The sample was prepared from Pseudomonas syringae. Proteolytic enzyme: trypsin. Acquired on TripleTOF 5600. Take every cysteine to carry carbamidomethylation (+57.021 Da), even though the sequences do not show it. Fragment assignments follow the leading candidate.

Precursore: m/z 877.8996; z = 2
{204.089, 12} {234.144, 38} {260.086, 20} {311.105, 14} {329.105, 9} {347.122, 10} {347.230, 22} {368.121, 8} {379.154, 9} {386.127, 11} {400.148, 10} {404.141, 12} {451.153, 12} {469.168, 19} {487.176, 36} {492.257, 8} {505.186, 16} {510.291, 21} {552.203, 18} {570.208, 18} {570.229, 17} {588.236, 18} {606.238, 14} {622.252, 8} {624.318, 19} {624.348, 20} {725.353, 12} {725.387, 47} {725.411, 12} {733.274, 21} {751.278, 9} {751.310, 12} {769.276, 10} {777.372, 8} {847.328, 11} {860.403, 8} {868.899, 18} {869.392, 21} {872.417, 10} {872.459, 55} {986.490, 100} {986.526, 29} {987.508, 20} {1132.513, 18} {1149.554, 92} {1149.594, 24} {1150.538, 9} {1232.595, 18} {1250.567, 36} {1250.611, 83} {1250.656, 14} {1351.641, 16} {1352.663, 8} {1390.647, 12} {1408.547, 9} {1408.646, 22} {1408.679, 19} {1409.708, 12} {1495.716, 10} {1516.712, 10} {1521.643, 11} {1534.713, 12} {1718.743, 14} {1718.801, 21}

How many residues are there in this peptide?
Residues: 16.

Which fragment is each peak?
234.144 -> y2 | 260.086 -> b3 | 329.105 -> b4-H2O | 347.122 -> b4 | 347.230 -> y3 | 386.127 -> b5-H2O | 404.141 -> b5 | 487.176 -> b6-H2O | 505.186 -> b6 | 510.291 -> y4 | 588.236 -> b7-H2O | 606.238 -> b7 | 725.387 -> y6 | 751.278 -> b8-H2O | 868.899 -> p-H2O²⁺ | 869.392 -> p-NH3²⁺ | 872.459 -> y7 | 986.490 -> y8 | 1132.513 -> y9-NH3 | 1149.554 -> y9 | 1232.595 -> y10-H2O | 1250.611 -> y10 | 1351.641 -> y11 | 1390.647 -> y12-H2O | 1408.547 -> b13 | 1408.679 -> y12 | 1495.716 -> y13 | 1521.643 -> b14 | 1534.713 -> y14-H2O

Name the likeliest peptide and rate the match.
- SDGSGTTYNFTNYLSK 0.99

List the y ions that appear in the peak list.
y2, y3, y4, y6, y7, y8, y9, y10, y11, y12 and y13.

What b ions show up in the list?
b3, b4, b5, b6, b7, b13 and b14.